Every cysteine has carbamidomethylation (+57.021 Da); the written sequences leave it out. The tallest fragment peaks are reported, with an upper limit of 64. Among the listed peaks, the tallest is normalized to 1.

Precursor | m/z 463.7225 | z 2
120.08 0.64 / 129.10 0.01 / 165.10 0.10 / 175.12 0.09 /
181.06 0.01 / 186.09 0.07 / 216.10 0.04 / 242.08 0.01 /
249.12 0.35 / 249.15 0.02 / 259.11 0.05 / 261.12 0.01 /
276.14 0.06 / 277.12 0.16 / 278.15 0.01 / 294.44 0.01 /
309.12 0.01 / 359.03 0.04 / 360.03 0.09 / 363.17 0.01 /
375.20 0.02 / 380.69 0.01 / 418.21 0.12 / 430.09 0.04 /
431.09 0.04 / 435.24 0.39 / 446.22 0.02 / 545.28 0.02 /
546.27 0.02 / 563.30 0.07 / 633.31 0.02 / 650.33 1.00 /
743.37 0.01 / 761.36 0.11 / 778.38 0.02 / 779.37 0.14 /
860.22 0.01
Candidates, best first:
- FQ[Deamidated]SQPYR [99%]
Mods: deamidation on Q2
Molecular formula: C42H59N11O13
Calculated monoisotopic mass: 925.4294 Da
Error: +1.1 ppm
Matched intensity: 84%
Backbone bonds with an ion: 5 of 6
Protein: Tetratricopeptide repeat protein 4 (TTC4, O95801)
Precursor neutral mass: 925.430 Da
Marked peaks:
120.08 0.64 [imm F] / 129.10 0.01 [unassigned] / 165.10 0.10 [unassigned] / 175.12 0.09 [y(1)] /
181.06 0.01 [unassigned] / 186.09 0.07 [unassigned] / 216.10 0.04 [int(SQ)] / 242.08 0.01 [unassigned] /
249.12 0.35 [a(2)] / 249.15 0.02 [unassigned] / 259.11 0.05 [b(2)-18] / 261.12 0.01 [int(PY)] /
276.14 0.06 [unassigned] / 277.12 0.16 [b(2)] / 278.15 0.01 [unassigned] / 294.44 0.01 [unassigned] /
309.12 0.01 [unassigned] / 359.03 0.04 [unassigned] / 360.03 0.09 [unassigned] / 363.17 0.01 [unassigned] /
375.20 0.02 [unassigned] / 380.69 0.01 [unassigned] / 418.21 0.12 [y(3)-17] / 430.09 0.04 [unassigned] /
431.09 0.04 [unassigned] / 435.24 0.39 [y(3)] / 446.22 0.02 [unassigned] / 545.28 0.02 [y(4)-18] /
546.27 0.02 [y(4)-17] / 563.30 0.07 [y(4)] / 633.31 0.02 [y(5)-17] / 650.33 1.00 [y(5)] /
743.37 0.01 [unassigned] / 761.36 0.11 [y(6)-18] / 778.38 0.02 [unassigned] / 779.37 0.14 [y(6)] /
860.22 0.01 [unassigned]

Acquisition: The analysed material came from Homo sapiens. Digestion of the proteins employed trypsin. Ion dissociation was performed by HCD.